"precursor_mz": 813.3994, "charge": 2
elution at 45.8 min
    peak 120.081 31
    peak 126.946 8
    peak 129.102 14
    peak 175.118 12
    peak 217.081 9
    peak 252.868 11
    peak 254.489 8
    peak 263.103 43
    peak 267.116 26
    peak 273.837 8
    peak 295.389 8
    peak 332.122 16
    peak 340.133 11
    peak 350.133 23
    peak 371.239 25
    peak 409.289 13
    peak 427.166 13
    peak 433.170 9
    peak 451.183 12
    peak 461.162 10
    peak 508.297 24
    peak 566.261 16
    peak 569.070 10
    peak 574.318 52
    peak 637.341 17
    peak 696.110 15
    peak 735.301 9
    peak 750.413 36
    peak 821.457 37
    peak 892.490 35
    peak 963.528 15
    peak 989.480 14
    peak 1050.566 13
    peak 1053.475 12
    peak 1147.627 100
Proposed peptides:
1. FDSEPSAAALEHPVR, probability 99%
Modifications: none
Chemical formula: C71H108N20O24
Monoisotopic mass: 1624.7845 Da
Matched intensity: 70%
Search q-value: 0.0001
Protein's organism: Mus musculus
Neutral mass: 1624.784 Da
Annotated peaks:
    peak 120.081 31 F immonium
    peak 126.946 8 ?
    peak 129.102 14 ?
    peak 175.118 12 y1
    peak 217.081 9 SE internal
    peak 252.868 11 ?
    peak 254.489 8 ?
    peak 263.103 43 b2
    peak 267.116 26 ?
    peak 273.837 8 ?
    peak 295.389 8 ?
    peak 332.122 16 b3-H2O
    peak 340.133 11 ?
    peak 350.133 23 b3
    peak 371.239 25 y3
    peak 409.289 13 ?
    peak 427.166 13 ?
    peak 433.170 9 ?
    peak 451.183 12 ?
    peak 461.162 10 b4-H2O
    peak 508.297 24 y4
    peak 566.261 16 ?
    peak 569.070 10 ?
    peak 574.318 52 y11²⁺
    peak 637.341 17 y5
    peak 696.110 15 ?
    peak 735.301 9 ?
    peak 750.413 36 y6
    peak 821.457 37 y7
    peak 892.490 35 y8
    peak 963.528 15 y9
    peak 989.480 14 ?
    peak 1050.566 13 y10
    peak 1053.475 12 ?
    peak 1147.627 100 y11

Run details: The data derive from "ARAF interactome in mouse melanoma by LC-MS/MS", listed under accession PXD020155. The sample material stems from Mus musculus. Recorded for this sample: strain: NRAS-mutated mouse melanoma cells; material: cultured melanoma cells; medium: HAM F-12 with 10% fetal bovine serum; extract: anti-ARAF immunoprecipitation, on-bead tryptic digest. Digestion of the proteins employed trypsin. Precursors were fragmented using HCD; instrument: Q Exactive HF-X.